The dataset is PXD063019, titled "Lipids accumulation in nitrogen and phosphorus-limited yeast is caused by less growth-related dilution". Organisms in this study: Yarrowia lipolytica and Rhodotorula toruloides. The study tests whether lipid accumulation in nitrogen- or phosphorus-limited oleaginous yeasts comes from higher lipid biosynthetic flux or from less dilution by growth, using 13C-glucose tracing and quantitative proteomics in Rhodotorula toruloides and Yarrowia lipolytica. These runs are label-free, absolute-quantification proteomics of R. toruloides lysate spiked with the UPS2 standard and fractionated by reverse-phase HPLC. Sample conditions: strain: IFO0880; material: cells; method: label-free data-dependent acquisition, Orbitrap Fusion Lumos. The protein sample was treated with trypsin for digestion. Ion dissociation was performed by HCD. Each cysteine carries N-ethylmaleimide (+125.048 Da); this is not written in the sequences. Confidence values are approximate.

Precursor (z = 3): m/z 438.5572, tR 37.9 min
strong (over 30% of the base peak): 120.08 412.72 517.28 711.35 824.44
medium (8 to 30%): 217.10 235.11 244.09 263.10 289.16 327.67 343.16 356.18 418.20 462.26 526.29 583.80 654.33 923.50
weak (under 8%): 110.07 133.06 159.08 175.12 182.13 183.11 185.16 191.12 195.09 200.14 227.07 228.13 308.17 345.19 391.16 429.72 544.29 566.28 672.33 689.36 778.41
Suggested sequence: FDQVLGHVENR - 99%
Chemical formula: C57H88N18O18 | Calculated mass: 1312.6524 Da | Error: -2.0 ppm | Matched intensity: 88% | Bond coverage: 10 of 10 | Precursor neutral mass: 1312.650 Da
Labelled peaks:
  175.12 y1 +R
  289.16 y2 +N
  418.20 y3 +E
  517.28 y4 +V
  654.33 y5 +H
  327.67 y5^2
  711.35 y6 +G
  356.18 y6^2
  824.44 y7 +L
  412.72 y7^2
  923.50 y8 +V
  462.26 y8^2
  526.29 y9^2 +Q
  583.80 y10^2 +D
  263.10 b2 +FD
  391.16 b3 +Q
  235.11 a2
  195.09 internal GH
  200.14 internal QV-28
  228.13 internal QV
  244.09 internal DQ
  308.17 internal LGH
  343.16 internal DQV
  110.07 imm(H)
  120.08 imm(F)